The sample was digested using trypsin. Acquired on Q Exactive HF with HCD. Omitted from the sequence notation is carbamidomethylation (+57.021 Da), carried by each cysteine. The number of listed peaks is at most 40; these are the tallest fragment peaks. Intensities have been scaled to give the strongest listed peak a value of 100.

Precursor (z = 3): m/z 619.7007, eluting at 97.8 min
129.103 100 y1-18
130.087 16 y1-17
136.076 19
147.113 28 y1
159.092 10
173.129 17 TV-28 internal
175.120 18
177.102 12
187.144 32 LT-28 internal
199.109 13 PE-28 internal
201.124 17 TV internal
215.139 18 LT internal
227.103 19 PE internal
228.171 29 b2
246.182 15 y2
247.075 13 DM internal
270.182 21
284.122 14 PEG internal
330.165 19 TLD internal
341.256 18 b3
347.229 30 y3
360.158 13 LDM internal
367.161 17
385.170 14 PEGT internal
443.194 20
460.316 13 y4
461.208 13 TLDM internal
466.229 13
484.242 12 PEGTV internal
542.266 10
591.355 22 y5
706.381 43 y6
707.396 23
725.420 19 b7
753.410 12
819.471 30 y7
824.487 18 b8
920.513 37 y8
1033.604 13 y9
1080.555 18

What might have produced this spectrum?
VKIPEGTVLTLDMLTVK
P(correct): 99%